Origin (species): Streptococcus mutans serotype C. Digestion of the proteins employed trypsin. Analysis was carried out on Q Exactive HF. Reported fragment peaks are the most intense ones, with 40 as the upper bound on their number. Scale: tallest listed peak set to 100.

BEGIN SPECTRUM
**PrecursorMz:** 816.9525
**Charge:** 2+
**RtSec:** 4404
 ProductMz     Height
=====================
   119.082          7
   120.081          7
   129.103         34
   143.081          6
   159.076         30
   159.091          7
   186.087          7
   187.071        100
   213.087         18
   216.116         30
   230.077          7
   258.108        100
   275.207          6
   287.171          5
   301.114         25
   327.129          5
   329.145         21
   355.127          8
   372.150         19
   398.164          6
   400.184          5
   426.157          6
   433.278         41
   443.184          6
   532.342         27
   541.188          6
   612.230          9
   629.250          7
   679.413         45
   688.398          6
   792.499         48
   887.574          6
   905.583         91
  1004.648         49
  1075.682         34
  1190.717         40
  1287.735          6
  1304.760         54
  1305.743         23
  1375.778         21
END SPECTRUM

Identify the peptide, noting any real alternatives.
DAAANDAVILFVGTKK
Estimated probability: 99%
Not ruled out: none close

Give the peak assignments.
258.108 -> b3 | 187.071 -> b2 | 905.583 -> y8 | 1304.760 -> y12 | 1004.648 -> y9 | 792.499 -> y7 | 679.413 -> y6 | 433.278 -> y4 | 1190.717 -> y11 | 1075.682 -> y10 | 129.103 -> y1-H2O | 159.076 -> a2 | 532.342 -> y5 | 301.114 -> int. AND | 1375.778 -> y13 | 329.145 -> b4 | 372.150 -> int. AAND | 612.230 -> b7-NH3 | 629.250 -> b7 | 186.087 -> int. AN | 230.077 -> int. ND | 120.081 -> immonium F | 143.081 -> int. AA | 541.188 -> b6-NH3 | 887.574 -> y8-H2O | 1287.735 -> y12-NH3 | 443.184 -> b5 | 688.398 -> y13^2 | 275.207 -> y2 | 426.157 -> b5-NH3 | 400.184 -> int. NDAV | 287.171 -> int. GTK

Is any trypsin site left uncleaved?
It contains 1, located after K15.

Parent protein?
Small ribosomal subunit protein uS2 (rpsB, Q8DS11), residues 59 to 74.